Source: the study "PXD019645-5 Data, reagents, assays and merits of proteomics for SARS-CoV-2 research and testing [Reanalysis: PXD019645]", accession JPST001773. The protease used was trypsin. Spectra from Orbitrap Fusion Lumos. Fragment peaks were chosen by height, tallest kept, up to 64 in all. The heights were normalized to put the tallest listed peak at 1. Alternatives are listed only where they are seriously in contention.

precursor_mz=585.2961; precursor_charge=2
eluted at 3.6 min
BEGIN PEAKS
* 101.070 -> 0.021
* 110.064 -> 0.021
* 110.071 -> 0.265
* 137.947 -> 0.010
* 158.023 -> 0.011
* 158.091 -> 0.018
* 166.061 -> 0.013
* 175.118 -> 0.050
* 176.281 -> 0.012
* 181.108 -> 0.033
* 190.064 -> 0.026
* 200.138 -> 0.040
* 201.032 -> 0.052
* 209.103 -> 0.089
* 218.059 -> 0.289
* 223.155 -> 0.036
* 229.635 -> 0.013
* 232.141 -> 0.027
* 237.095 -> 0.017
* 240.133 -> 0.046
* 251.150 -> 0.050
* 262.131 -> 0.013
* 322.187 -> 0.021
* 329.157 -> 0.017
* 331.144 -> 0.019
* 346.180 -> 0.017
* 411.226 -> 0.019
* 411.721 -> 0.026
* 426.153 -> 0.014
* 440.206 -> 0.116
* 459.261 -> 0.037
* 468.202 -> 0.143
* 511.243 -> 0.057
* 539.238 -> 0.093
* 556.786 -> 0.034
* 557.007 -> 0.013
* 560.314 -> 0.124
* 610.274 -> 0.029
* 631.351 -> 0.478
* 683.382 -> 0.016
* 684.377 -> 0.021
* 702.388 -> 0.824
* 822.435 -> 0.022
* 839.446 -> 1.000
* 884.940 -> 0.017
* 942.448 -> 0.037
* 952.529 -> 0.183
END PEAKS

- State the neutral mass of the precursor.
  It comes to 1168.578 Da, via (m/z − 1.00728) × 2.

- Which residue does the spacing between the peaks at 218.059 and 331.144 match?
  Taking the difference yields 113.085, in agreement with leucine or isoleucine (L/I), residue mass 113.084.

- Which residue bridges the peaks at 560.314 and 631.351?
  With a residue mass of 71.037, alanine (A) matches the gap of 71.037.

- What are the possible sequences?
  GC(cam)LHAATLNGR
Confidence: 0.99
Close rivals: none found

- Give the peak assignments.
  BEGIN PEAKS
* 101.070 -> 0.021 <none>
* 110.064 -> 0.021 <none>
* 110.071 -> 0.265 <immonium H>
* 137.947 -> 0.010 <none>
* 158.023 -> 0.011 <none>
* 158.091 -> 0.018 <y1-NH3>
* 166.061 -> 0.013 <none>
* 175.118 -> 0.050 <y1>
* 176.281 -> 0.012 <none>
* 181.108 -> 0.033 <int HA-CO>
* 190.064 -> 0.026 <a2>
* 200.138 -> 0.040 <none>
* 201.032 -> 0.052 <none>
* 209.103 -> 0.089 <int HA>
* 218.059 -> 0.289 <b2>
* 223.155 -> 0.036 <int LH-CO>
* 229.635 -> 0.013 <none>
* 232.141 -> 0.027 <y2>
* 237.095 -> 0.017 <none>
* 240.133 -> 0.046 <none>
* 251.150 -> 0.050 <int LH>
* 262.131 -> 0.013 <none>
* 322.187 -> 0.021 <int LHA>
* 329.157 -> 0.017 <y3-NH3>
* 331.144 -> 0.019 <b3>
* 346.180 -> 0.017 <y3>
* 411.226 -> 0.019 <y8-H2O²⁺>
* 411.721 -> 0.026 <none>
* 426.153 -> 0.014 <none>
* 440.206 -> 0.116 <a4>
* 459.261 -> 0.037 <none>
* 468.202 -> 0.143 <b4>
* 511.243 -> 0.057 <a5>
* 539.238 -> 0.093 <b5>
* 556.786 -> 0.034 <y10²⁺>
* 557.007 -> 0.013 <none>
* 560.314 -> 0.124 <y5>
* 610.274 -> 0.029 <b6>
* 631.351 -> 0.478 <y6>
* 683.382 -> 0.016 <none>
* 684.377 -> 0.021 <y7-H2O>
* 702.388 -> 0.824 <y7>
* 822.435 -> 0.022 <none>
* 839.446 -> 1.000 <y8>
* 884.940 -> 0.017 <none>
* 942.448 -> 0.037 <none>
* 952.529 -> 0.183 <y9>
END PEAKS

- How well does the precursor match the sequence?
  Error +0.4 ppm vs. calculated m/z 585.2958.

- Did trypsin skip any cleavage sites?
  Zero.

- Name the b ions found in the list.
  b2, b3, b4, b5 and b6.

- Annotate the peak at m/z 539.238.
  Peak m/z 539.238 -> b5: the first 5 residues (GCLHA), charge 1+.